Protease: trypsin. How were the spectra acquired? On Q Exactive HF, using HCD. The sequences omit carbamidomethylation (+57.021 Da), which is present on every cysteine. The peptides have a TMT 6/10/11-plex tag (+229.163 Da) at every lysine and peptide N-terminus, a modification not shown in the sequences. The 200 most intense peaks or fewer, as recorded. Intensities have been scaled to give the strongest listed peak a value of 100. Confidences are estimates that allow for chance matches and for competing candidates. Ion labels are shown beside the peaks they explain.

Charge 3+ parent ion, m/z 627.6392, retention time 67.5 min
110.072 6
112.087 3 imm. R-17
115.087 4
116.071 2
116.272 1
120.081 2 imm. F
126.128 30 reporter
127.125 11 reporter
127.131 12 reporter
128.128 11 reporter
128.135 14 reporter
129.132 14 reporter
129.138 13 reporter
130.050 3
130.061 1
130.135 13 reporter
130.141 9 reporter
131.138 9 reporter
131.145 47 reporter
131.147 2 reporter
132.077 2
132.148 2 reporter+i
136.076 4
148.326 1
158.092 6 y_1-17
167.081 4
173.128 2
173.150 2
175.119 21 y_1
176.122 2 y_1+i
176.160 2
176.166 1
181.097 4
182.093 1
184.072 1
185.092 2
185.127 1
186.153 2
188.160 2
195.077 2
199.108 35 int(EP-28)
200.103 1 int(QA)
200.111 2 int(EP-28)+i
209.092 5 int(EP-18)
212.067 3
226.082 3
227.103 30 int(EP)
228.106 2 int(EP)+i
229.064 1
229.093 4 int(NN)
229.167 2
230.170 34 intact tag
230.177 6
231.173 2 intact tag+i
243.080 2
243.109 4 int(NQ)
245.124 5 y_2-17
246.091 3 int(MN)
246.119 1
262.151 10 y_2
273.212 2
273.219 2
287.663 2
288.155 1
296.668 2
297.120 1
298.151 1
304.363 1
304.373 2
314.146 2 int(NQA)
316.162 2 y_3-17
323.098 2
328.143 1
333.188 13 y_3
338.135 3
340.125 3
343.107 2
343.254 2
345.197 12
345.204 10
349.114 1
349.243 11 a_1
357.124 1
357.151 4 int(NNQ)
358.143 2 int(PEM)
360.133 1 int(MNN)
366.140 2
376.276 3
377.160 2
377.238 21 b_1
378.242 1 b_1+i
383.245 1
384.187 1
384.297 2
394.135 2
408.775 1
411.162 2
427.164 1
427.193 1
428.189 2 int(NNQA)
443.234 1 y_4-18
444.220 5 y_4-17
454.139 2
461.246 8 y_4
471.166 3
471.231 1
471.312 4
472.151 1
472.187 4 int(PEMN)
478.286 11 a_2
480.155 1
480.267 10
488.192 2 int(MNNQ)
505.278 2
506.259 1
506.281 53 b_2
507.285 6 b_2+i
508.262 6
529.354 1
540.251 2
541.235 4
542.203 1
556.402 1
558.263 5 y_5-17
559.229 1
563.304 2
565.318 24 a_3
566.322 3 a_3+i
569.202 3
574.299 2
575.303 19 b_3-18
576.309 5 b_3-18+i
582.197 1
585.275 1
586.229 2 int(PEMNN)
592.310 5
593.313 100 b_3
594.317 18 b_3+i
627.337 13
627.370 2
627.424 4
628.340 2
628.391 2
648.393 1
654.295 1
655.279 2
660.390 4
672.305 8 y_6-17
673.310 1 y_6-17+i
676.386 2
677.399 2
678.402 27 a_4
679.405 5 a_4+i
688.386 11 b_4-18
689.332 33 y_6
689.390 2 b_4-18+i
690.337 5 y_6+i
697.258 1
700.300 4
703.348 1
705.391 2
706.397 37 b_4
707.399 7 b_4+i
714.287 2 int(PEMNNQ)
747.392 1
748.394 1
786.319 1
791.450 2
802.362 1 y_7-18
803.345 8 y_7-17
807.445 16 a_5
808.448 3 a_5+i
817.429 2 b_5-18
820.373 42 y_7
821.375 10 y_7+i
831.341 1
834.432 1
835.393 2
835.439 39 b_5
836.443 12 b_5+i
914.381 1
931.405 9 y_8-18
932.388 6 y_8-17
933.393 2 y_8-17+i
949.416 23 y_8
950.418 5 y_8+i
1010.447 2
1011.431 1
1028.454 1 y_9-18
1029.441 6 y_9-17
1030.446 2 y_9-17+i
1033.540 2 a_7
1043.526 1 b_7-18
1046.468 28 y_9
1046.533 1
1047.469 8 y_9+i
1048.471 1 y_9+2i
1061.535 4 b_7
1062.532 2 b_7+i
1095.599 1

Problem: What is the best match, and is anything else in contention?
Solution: FESLEPEMNNQASR
P(correct): 0.99
Competing matches: -

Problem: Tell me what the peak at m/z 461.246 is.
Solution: The ion observed at m/z 461.246 is y_4. It represents the last 4 residues (QASR), charge 1+.

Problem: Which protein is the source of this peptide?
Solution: Spectrin beta chain, non-erythrocytic 1 (SPTBN1, Q01082), residues 891 to 904.

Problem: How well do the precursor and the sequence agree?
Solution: The mass error is +1.1 ppm, as the calculated m/z is 627.6385.